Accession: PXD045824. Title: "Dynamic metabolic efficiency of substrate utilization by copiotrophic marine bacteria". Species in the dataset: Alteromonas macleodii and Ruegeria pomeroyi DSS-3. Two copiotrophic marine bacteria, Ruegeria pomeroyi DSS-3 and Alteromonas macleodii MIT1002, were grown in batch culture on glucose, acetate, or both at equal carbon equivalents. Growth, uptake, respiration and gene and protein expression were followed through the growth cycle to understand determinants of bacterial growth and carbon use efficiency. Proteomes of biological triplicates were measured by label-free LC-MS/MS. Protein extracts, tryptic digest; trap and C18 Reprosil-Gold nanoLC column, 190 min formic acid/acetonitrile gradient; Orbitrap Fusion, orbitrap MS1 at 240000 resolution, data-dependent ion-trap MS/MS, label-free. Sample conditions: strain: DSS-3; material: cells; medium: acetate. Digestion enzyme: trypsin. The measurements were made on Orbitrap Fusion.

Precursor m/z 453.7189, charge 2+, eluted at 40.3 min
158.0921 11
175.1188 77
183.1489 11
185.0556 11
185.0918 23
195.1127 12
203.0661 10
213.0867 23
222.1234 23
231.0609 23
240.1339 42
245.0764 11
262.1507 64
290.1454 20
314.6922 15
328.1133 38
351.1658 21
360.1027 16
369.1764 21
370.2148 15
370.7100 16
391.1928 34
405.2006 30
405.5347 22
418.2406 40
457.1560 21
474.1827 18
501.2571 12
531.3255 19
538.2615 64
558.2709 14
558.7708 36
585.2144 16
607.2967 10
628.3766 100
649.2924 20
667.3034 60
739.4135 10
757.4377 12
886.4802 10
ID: [Gln->pyro-Glu]-QKEFESR
Posterior probability: 0.99
Elemental formula: C39H59N11O14
Monoisotopic mass: 905.4243 Da
Mass error: -1.2 ppm
Backbone bonds with an ion: 5 of 6
Protein: Transcription termination/antitermination protein NusA (nusA, Q5LWL2)
Measured neutral mass: 905.423 Da
Order not shown by the fragments: Q1-K2
Assigned peaks: [(158.09, "y1-NH3"), (175.12, "y1"), (222.12, "b2-H2O"), (240.13, "b2"), (262.15, "y2"), (351.17, "b3-H2O"), (369.18, "b3"), (391.19, "y3"), (538.26, "y4"), (649.29, "y5-H2O"), (667.30, "y5")]